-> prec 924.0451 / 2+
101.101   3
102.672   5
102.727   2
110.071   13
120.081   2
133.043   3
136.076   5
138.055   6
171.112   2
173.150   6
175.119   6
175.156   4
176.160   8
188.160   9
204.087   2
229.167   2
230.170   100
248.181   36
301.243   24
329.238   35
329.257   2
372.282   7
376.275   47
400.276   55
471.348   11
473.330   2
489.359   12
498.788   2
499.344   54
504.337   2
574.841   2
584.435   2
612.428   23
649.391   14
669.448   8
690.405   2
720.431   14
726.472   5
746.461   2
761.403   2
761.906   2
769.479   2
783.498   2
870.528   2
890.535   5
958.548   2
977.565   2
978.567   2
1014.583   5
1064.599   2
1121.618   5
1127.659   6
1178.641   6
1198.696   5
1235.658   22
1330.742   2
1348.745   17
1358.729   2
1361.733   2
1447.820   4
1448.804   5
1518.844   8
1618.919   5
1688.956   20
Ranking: {"(tmt)-VAVIGGGSSGLAC(cam)IK(tmt)": 0.99}
Modified residues: a TMT 6/10/11-plex tag on the N-terminus, carbamidomethylation on C13 and a TMT 6/10/11-plex tag on K15
Precursor error: +0.2 ppm
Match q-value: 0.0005
Source protein: Flavin-containing monooxygenase (LOC106096475, A0A669D1D8)
Taxon: Oreochromis niloticus
Precursor neutral mass: 1846.076 Da
Peak annotations:
imm. C(cam)	133.043
int. AV	171.112
whole tag	230.170
a1	301.243
b1	329.238
a2	372.282
y1	376.275
b2	400.276
a3	471.348
y2	489.359
b3	499.344
a4	584.435
b4	612.428
y3	649.391
b5	669.448
y4	720.431
b6	726.472
b7	783.498
b8	870.528
y6	890.535
y7	977.565
y7 isotope	978.567
b10	1014.583
y8	1064.599
y9	1121.618
b11	1127.659
y10	1178.641
b12	1198.696
y11	1235.658
y12-H2O	1330.742
y12	1348.745
b13	1358.729
y13	1447.820
y14	1518.844

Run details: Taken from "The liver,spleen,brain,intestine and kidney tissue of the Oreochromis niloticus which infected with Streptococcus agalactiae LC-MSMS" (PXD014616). Organism: Oreochromis niloticus niloticus. Conditions of this sample: fraction: 10. enzyme=trypsin. Instrument: Q Exactive (fragmentation by HCD).